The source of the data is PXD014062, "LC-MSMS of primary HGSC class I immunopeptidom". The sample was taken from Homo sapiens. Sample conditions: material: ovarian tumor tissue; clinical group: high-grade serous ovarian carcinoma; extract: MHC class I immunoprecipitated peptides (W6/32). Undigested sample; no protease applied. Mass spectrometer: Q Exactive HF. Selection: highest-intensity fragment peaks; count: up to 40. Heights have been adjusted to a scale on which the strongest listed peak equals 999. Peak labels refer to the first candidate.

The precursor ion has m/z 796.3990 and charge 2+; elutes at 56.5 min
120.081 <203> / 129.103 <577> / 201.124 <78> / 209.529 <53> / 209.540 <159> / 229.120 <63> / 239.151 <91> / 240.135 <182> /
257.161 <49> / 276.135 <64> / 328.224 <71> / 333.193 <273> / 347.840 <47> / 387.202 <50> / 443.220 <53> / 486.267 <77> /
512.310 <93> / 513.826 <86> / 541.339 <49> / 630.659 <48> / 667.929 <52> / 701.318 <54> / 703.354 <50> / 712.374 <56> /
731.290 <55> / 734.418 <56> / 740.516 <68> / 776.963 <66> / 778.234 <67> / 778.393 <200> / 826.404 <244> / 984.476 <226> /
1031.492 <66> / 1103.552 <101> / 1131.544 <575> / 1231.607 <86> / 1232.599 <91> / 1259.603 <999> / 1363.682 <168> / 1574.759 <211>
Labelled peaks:
333.193: y2 +KW
1363.682: y12
229.120: b2 +VE
486.267: b4 +TR
826.404: b8
984.476: b10 +GT
1131.544: b11 +F
1259.603: b12 +Q
201.124: a2
1103.552: a11
1231.607: a12
257.161: int(QK)
276.135: int(FQ)
387.202: int(ETR)
120.081: imm. F
ID: VETRPAGDGTFQKW
Confidence: 90%
PTMs: none | Mass error: +2.8 ppm | Cleavages seen: 6 of 13 | Observed mass: 1590.783 Da | Order taken from the database: V1-E2, T3-R4, P5-D8, G9-T10, K13-W14